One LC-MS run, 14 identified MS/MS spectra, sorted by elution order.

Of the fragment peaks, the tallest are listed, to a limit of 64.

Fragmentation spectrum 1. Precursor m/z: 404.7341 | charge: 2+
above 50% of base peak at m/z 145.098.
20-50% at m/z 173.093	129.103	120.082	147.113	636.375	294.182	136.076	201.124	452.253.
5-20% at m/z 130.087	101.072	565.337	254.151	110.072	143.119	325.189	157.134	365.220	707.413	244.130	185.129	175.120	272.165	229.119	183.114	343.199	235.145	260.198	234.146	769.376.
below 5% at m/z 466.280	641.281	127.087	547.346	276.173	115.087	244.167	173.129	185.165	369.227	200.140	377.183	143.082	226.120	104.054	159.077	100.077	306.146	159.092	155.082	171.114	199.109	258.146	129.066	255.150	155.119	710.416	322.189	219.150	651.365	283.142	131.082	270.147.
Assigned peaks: 115.087 internal-AA-CO, 120.082 imm(F), 129.103 y(1)-H2O, 130.087 y(1)-NH3, 131.082 internal-SA-CO, 143.082 internal-AA, 145.098 a(2), 147.113 y(1), 155.082 b(2)-H2O, 157.134 internal-AL-CO, 159.077 internal-SA, 173.093 b(2), 173.129 internal-LS-CO, 183.114 internal-LS-H2O, 185.129 internal-AL, 201.124 internal-LS, 226.120 b(3)-H2O, 244.130 b(3), 276.173 y(2)-H2O, 294.182 y(2), 306.146 internal-SAF, 343.199 internal-AALS, 365.220 y(3), 452.253 y(4), 565.337 y(5), 636.375 y(6), 707.413 y(7)
Match: TAALSAFK [confident, 99%]

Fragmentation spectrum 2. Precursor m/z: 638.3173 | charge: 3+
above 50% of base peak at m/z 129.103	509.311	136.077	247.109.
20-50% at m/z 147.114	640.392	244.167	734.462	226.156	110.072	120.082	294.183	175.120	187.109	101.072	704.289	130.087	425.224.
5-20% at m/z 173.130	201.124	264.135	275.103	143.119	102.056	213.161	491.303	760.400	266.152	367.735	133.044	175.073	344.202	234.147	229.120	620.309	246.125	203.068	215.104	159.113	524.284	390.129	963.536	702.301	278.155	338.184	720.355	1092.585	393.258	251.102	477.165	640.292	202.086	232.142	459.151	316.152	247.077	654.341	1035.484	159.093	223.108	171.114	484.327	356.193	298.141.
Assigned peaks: 101.072 a(1), 102.056 imm(E), 129.103 y(1)-H2O, 130.087 y(1)-NH3, 136.077 imm(Y), 147.114 y(1), 226.156 y(2)-H2O, 244.167 y(2), 264.135 a(2), 266.152 internal-PPA, 275.103 b(2)-NH3, 298.141 internal-DSI-H2O, 316.152 internal-DSI, 367.735 y(7)²⁺, 390.129 b(3)-NH3, 477.165 b(4)-NH3, 491.303 internal-PKPPA, 509.311 y(5), 704.289 b(6)-H2O, 734.462 y(7), 963.536 y(9), 1092.585 y(10)
Match: QYDSIDVENDPKPPAPK [probable, 90%]

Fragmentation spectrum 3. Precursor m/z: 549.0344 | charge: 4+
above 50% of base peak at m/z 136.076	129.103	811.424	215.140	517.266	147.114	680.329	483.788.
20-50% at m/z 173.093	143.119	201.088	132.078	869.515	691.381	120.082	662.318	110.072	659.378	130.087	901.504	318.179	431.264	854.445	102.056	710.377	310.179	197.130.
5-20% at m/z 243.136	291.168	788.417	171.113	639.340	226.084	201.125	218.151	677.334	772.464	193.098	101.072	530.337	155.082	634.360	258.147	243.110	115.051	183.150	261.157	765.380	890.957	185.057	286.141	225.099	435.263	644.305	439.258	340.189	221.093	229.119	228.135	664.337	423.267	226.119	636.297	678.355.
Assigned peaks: 101.072 imm(Q), 102.056 imm(E), 110.072 imm(H), 120.082 imm(F), 129.103 y(1)-H2O, 130.087 y(1)-NH3, 147.114 y(1), 225.099 b(2)-H2O, 226.084 b(2)-NH3, 243.110 b(2), 291.168 y(3), 517.266 y(5), 664.337 y(6), 677.334 y(12)²⁺, 765.380 y(7), 890.957 y(17)²⁺
Match: NQGLSGGLLHSHVQTFPEGSK [probable, 90%]

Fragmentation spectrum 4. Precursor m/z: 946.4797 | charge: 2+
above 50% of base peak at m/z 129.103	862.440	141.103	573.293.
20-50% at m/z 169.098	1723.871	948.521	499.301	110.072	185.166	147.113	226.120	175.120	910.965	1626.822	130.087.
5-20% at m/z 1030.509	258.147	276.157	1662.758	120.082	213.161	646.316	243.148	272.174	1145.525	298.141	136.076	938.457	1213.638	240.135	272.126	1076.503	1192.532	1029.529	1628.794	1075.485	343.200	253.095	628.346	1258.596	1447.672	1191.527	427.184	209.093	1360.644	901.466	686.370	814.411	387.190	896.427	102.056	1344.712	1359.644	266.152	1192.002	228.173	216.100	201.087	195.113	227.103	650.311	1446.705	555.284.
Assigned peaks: 102.056 imm(E), 141.103 a(2), 169.098 b(2), 175.120 y(1), 266.152 b(3), 387.190 internal-SDAL, 862.440 y(15)²⁺, 910.965 y(16)²⁺, 1626.822 y(14), 1723.871 y(15)
Match: APPPNSDALENQELLQR [probable, 90%]
Probable second peptide in the scan: VKDTSTLDEC[+57.0215]LEPLGGR [z=2] - 228.173 b(2), 343.200 b(3), 499.301 y(5), 628.346 y(6), 901.466 y(8), 1030.509 y(9), 1145.525 y(10), 1446.705 y(13)

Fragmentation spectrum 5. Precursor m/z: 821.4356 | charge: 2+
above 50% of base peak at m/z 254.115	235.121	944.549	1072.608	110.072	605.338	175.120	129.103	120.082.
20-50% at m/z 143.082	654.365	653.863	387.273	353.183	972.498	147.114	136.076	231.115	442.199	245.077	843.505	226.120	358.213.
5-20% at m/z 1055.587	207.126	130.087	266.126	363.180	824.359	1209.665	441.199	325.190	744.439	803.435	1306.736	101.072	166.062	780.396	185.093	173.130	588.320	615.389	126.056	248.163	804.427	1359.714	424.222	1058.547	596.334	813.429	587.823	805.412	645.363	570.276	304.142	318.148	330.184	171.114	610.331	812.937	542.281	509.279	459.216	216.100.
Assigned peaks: 101.072 imm(Q), 110.072 imm(H), 120.082 imm(F), 175.120 y(1), 231.115 b(2)-H2O, 318.148 b(3)-H2O, 363.180 internal-PHQ, 387.273 y(3), 570.276 b(5), 596.334 y(10)-H2O²⁺, 605.338 y(10)²⁺, 615.389 y(5), 645.363 y(11)-NH3²⁺, 653.863 y(11)²⁺, 654.365 y(11)²⁺ M+1, 744.439 y(6), 812.937 prec-NH3²⁺, 843.505 y(7), 944.549 y(8), 1055.587 y(9)-NH3, 1072.608 y(9), 1209.665 y(10), 1306.736 y(11)
Match: FTSPHQTVEIDIVR [confident, 99%]

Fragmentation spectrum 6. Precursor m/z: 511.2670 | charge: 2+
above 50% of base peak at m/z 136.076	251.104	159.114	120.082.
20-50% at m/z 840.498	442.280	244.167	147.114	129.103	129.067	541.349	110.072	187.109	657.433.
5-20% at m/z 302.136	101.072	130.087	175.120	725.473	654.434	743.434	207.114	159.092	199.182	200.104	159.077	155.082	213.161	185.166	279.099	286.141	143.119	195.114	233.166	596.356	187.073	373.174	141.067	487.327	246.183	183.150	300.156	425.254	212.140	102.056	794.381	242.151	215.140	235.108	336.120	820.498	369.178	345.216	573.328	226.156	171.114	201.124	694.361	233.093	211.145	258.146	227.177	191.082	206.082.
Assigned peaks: 129.103 y(1)-H2O, 130.087 y(1)-NH3, 136.076 imm(Y), 147.114 y(1), 226.156 y(2)-H2O, 244.167 y(2), 251.104 a(2), 279.099 b(2), 286.141 internal-GID, 336.120 b(3), 345.216 y(3), 573.328 y(5), 743.434 y(7)
Match: DYGIDLTPK [confident, 99%]

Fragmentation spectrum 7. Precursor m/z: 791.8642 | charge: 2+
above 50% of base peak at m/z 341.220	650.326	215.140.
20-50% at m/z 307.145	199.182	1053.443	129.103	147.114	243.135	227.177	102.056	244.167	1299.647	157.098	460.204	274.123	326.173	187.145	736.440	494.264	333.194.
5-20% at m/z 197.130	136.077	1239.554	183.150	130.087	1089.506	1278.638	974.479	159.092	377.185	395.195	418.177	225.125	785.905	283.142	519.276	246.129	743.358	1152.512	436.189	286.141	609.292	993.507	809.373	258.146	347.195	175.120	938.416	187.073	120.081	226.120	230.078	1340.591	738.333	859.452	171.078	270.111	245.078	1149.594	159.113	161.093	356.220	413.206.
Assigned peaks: 102.056 a(1), 120.081 imm(F), 129.103 y(1)-H2O, 130.087 y(1)-NH3, 147.114 y(1), 215.140 a(2), 225.125 b(2)-H2O, 243.135 b(2), 258.146 y(2)-H2O, 326.173 b(3)-H2O, 347.195 y(3), 413.206 b(4)-H2O, 494.264 y(4), 609.292 y(5), 738.333 y(6), 809.373 y(7), 938.416 y(8), 1053.443 y(9), 1152.512 y(10), 1239.554 y(11), 1340.591 y(12)
Match: ELTSVDEAEDFAEK [confident, 99%]

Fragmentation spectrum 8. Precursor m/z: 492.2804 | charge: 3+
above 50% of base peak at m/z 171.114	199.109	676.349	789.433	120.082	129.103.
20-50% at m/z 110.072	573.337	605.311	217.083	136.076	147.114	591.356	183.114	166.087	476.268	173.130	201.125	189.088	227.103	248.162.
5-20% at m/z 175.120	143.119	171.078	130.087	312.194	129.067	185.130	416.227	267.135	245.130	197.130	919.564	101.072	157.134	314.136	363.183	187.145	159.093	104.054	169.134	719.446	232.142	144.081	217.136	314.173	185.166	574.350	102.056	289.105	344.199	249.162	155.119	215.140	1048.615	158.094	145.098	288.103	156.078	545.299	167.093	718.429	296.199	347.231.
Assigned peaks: 102.056 imm(E), 120.082 imm(F), 129.103 y(1)-H2O, 130.087 y(1)-NH3, 147.114 y(1), 189.088 a(2), 217.083 b(2), 248.162 y(2), 314.136 internal-PES, 344.199 internal-PFV, 347.231 y(3), 573.337 y(10)²⁺, 591.356 y(5), 719.446 y(6), 919.564 y(8), 1048.615 y(9)
Match: TDIPESLKPFVTK [confident, 99%]

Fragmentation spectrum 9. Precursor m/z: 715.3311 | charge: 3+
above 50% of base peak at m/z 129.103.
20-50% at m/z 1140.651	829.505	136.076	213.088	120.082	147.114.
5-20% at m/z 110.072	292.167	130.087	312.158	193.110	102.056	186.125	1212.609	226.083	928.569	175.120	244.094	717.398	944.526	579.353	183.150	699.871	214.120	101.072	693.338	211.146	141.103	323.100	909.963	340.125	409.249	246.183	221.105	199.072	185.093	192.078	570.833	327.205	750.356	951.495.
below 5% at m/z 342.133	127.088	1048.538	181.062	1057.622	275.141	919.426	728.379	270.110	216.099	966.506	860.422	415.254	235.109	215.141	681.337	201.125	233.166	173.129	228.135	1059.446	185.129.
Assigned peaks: 102.056 a(1), 110.072 imm(H), 129.103 y(1)-H2O, 130.087 y(1)-NH3, 136.076 imm(Y), 147.114 y(1), 216.099 a(2), 226.083 b(2)-H2O, 244.094 b(2), 246.183 y(2), 270.110 internal-GPD, 340.125 b(3)-H2O, 342.133 internal-PDE, 409.249 y(3), 415.254 y(7)²⁺, 579.353 y(5), 699.871 y(12)²⁺, 728.379 y(13)²⁺, 829.505 y(7), 944.526 y(8), 1057.622 y(9)
Match: ENNEDSGPDEIDLHGLYVK [probable, 90%]

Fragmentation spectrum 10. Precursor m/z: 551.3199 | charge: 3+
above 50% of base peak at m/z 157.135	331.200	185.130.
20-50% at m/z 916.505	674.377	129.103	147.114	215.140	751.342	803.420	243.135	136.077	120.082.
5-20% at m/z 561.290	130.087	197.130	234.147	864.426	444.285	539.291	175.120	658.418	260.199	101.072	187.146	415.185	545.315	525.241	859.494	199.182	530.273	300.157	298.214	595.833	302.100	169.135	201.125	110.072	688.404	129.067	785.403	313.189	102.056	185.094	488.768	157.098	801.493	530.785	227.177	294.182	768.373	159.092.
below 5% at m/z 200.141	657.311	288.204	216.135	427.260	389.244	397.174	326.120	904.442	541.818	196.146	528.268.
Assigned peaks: 101.072 a(1), 102.056 imm(E), 129.103 y(1)-H2O, 130.087 y(1)-NH3, 147.114 y(1), 157.098 y(3)-H2O²⁺, 216.135 y(2)-H2O, 234.147 y(2), 313.189 y(3)-H2O, 331.200 y(3), 427.260 y(4)-NH3, 444.285 y(4), 488.768 b(8)-H2O²⁺, 525.241 b(4)-NH3, 539.291 b(9)-H2O²⁺, 545.315 prec-H2O³⁺, 595.833 b(10)-H2O²⁺, 658.418 y(6), 751.342 b(6)-NH3, 768.373 b(6), 864.426 b(7)-NH3
Match: QEQRPELLTILPSK [probable, 90%]
Probable second peptide in the scan: AILELGDEIK [z=2] - 185.130 b(2), 260.199 y(2), 298.214 b(3), 389.244 y(3), 561.290 y(5), 674.377 y(6), 803.420 y(7), 916.505 y(8)

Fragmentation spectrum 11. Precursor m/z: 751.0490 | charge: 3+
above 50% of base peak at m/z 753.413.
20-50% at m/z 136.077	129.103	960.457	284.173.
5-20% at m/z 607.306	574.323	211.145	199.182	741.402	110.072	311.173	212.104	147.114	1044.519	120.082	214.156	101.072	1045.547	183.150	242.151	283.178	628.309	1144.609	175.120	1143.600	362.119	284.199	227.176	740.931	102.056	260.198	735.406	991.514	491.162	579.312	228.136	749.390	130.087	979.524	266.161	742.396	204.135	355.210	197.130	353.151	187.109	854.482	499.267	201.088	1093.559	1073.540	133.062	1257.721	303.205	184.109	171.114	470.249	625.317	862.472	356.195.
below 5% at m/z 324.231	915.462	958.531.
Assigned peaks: 101.072 imm(Q), 102.056 imm(E), 110.072 imm(H), 120.082 imm(F), 129.103 y(1)-H2O, 130.087 y(1)-NH3, 136.077 imm(Y), 147.114 y(1), 499.267 y(4), 628.309 y(5), 741.402 y(6), 749.390 b(7), 854.482 y(7), 862.472 b(8), 991.514 b(9), 1044.519 b(18)-NH3²⁺
Match: KFSELSGIEYDQLLESHQK [probable, 85%]

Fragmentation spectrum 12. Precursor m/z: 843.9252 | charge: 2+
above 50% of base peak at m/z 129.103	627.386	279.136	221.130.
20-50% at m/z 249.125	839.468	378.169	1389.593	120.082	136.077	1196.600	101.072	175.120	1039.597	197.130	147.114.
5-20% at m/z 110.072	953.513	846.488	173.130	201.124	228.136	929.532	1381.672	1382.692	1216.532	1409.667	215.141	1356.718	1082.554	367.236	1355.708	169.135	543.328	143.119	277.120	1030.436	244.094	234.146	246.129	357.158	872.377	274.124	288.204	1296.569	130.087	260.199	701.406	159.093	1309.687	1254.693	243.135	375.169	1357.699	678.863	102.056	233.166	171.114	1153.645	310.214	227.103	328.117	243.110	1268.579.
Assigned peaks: 102.056 imm(E), 120.082 imm(F), 175.120 y(1), 221.130 a(2), 249.125 b(2), 288.204 y(2), 378.169 b(3), 627.386 y(5), 839.468 y(7), 953.513 y(8), 1082.554 y(9), 1196.600 y(10), 1309.687 y(11)
Match: TFEINENPDPEIIR [confident, 99%]

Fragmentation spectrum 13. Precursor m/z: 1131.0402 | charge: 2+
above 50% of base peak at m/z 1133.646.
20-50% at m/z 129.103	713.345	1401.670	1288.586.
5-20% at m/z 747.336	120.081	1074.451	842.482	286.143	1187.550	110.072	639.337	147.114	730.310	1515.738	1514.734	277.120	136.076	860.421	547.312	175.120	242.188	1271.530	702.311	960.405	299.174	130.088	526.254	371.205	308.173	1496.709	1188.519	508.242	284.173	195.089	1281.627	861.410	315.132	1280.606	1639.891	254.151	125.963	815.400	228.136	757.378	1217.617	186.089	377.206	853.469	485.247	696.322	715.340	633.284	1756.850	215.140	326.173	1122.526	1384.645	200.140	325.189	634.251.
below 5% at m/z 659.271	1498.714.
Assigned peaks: 110.072 imm(H), 120.081 imm(F), 129.103 y(1)-H2O, 130.088 y(1)-NH3, 147.114 y(1), 186.089 internal-NA, 200.140 internal-LN-CO, 215.140 internal-LT, 228.136 internal-LN, 277.120 internal-FE, 284.173 y(2), 286.143 b(3), 299.174 internal-NAL, 315.132 internal-ENA, 371.205 y(3), 485.247 y(4), 659.271 b(6)-NH3, 696.322 y(6)-NH3, 713.345 y(6), 730.310 b(7)-NH3, 747.336 b(7), 860.421 b(8), 960.405 y(8), 1074.451 y(9), 1122.526 prec-NH3²⁺, 1187.550 y(10), 1288.586 y(11), 1384.645 y(12)-NH3, 1401.670 y(12)
Match: LGDFENALLTLNSC[+57.0215]PMNSHK [confident, 99%]

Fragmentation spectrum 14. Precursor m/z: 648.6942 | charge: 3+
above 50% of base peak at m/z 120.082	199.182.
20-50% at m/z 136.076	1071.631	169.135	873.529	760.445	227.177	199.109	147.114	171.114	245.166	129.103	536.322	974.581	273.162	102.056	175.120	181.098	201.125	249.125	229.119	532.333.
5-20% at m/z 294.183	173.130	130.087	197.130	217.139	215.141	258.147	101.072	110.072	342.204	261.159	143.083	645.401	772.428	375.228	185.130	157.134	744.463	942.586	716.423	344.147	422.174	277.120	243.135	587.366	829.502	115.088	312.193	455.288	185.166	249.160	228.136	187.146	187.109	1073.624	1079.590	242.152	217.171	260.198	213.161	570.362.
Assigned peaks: 102.056 a(1), 120.082 imm(F), 129.103 y(1)-H2O, 130.087 y(1)-NH3, 147.114 y(1), 249.125 a(2), 258.147 y(2)-H2O, 277.120 b(2), 342.204 internal-LEV, 375.228 y(3), 455.288 internal-VLLE, 587.366 y(5), 716.423 y(6), 829.502 y(7), 942.586 y(8)
Match: EFLDATEPVLLEVIVEK [probable, 90%]

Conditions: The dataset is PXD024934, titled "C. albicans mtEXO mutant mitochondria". Sample from Candida albicans. Sample conditions: material: isolated mitochondria; extract: FASP trypsin digest. Protein digestion was performed with trypsin. Instrument: LTQ Orbitrap Elite, HCD.